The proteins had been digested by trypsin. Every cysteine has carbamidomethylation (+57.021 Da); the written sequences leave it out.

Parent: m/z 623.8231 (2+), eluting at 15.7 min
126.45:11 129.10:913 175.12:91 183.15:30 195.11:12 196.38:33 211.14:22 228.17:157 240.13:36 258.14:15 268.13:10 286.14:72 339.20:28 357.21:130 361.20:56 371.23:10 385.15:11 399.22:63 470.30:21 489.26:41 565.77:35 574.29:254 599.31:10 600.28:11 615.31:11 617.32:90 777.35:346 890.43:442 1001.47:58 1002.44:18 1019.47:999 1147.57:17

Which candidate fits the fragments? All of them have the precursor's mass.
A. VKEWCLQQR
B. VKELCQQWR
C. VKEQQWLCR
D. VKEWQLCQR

(B)

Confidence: 0.99
Fragment assignments: y1 175.12; b2-NH3 211.14; b2 228.17; internal-KE-H2O 240.13; internal-KE 258.14; b3-H2O 339.20; b3 357.21; y2 361.20; internal-KEL 371.23; b4 470.30; y3 489.26; y8-NH3++ 565.77; y8++ 574.29; y4-H2O 599.31; p-NH3++ 615.31; y4 617.32; y5 777.35; y6 890.43; y7-H2O 1001.47; y7-NH3 1002.44; y7 1019.47; y8 1147.57